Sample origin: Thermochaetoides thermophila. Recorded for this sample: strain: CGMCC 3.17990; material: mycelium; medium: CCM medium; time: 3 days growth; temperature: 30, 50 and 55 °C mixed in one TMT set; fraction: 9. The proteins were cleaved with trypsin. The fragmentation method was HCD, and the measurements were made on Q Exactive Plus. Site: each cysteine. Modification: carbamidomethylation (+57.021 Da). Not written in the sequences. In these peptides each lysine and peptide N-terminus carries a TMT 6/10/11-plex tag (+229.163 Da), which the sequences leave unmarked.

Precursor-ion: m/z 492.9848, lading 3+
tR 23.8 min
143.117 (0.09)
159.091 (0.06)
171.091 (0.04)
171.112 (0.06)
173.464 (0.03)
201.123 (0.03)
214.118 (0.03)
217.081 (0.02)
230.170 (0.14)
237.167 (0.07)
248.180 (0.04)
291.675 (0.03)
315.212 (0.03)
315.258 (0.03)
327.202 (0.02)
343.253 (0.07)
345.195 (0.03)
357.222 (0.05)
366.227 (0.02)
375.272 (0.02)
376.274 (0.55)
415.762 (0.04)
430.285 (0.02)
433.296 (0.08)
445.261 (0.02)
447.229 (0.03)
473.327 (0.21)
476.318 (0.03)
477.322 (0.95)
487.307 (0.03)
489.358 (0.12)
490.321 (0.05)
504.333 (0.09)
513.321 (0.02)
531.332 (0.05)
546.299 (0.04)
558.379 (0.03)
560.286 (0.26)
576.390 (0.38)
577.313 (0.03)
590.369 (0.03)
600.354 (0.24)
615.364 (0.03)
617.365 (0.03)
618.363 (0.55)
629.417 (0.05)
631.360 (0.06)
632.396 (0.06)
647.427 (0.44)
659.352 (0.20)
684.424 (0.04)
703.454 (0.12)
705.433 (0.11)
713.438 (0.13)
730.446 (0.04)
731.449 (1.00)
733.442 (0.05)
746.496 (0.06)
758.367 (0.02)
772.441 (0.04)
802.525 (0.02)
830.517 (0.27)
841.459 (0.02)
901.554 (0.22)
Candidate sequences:
#1 ISTSLVAVTK, 0.99
PTMs: only the fixed ones; Precursor error: -0.2 ppm; Matched intensity: 72%; Backbone bonds with an ion: 9 of 9; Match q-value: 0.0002; Protein: Uncharacterized protein (CTHT_0057800, G0SCM9); Location: 356-365; Protein's organism: Chaetomium thermophilum; Precursor neutral mass: 1475.933 Da; Order not fixed by the main ion series: none
Identified fragments:
143.117 (0.09) internal VA-CO
159.091 (0.06) none
171.091 (0.04) none
171.112 (0.06) internal VA
173.464 (0.03) none
201.123 (0.03) internal SL
214.118 (0.03) none
217.081 (0.02) none
230.170 (0.14) tag ion
237.167 (0.07) none
248.180 (0.04) none
291.675 (0.03) none
315.212 (0.03) y4-H2O++
315.258 (0.03) a1
327.202 (0.02) none
343.253 (0.07) b1
345.195 (0.03) none
357.222 (0.05) none
366.227 (0.02) none
375.272 (0.02) none
376.274 (0.55) y1
415.762 (0.04) none
430.285 (0.02) b2
433.296 (0.08) none
445.261 (0.02) none
447.229 (0.03) none
473.327 (0.21) none
476.318 (0.03) none
477.322 (0.95) y2
487.307 (0.03) p-NH3+++
489.358 (0.12) none
490.321 (0.05) none
504.333 (0.09) none
513.321 (0.02) b3-H2O
531.332 (0.05) b3
546.299 (0.04) none
558.379 (0.03) y3-H2O
560.286 (0.26) none
576.390 (0.38) y3
577.313 (0.03) none
590.369 (0.03) a4
600.354 (0.24) b4-H2O
615.364 (0.03) none
617.365 (0.03) none
618.363 (0.55) b4
629.417 (0.05) y4-H2O
631.360 (0.06) none
632.396 (0.06) none
647.427 (0.44) y4
659.352 (0.20) none
684.424 (0.04) none
703.454 (0.12) a5
705.433 (0.11) none
713.438 (0.13) b5-H2O
730.446 (0.04) none
731.449 (1.00) b5
733.442 (0.05) none
746.496 (0.06) y5
758.367 (0.02) none
772.441 (0.04) none
802.525 (0.02) a6
830.517 (0.27) b6
841.459 (0.02) none
901.554 (0.22) b7